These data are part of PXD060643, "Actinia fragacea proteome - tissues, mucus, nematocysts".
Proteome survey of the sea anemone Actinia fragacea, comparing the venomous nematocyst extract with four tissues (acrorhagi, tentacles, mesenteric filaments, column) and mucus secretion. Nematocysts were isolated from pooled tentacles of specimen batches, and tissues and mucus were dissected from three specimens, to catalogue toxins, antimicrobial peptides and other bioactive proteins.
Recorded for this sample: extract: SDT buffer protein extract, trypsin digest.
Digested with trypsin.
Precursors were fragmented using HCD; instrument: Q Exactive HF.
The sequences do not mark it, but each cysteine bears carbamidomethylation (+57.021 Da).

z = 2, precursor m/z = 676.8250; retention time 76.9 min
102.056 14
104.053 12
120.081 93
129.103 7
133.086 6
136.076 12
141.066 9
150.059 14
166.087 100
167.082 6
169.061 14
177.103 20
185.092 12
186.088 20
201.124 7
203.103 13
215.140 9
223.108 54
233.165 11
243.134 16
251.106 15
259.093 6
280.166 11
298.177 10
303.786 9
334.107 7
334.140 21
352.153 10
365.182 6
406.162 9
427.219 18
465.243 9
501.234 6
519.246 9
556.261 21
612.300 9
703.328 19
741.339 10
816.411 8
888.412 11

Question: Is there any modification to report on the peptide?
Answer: No, there is none to report.

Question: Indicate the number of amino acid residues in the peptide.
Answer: 12 amino acid residues.

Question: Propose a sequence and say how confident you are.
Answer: ANPSLEEFIEGF (confidence 0.99)

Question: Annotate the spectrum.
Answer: y_1 166.09, y_2 223.11, y_3 352.15, b_2 186.09, b_6 612.30, b_7 741.34, b_8 888.41, y_3-H2O 334.14, b_2-NH3 169.06, internal PS-H2O 167.08, internal PS 185.09, internal SL 201.12, internal LE-CO 215.14, internal LE 243.13, internal EE 259.09, internal PSL-H2O 280.17, internal PSL 298.18, internal EEF 406.16, internal PSLE 427.22, internal LEEF 519.25, internal PSLEE 556.26, internal PSLEEF 703.33, immonium E 102.06, immonium F 120.08

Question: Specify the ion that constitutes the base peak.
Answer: m/z 166.087 is y_1: the last residue (F), charge 1+.

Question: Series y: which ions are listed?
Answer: y1, y2 and y3.

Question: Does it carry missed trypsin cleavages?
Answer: None were missed.

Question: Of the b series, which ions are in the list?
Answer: b2, b6, b7 and b8.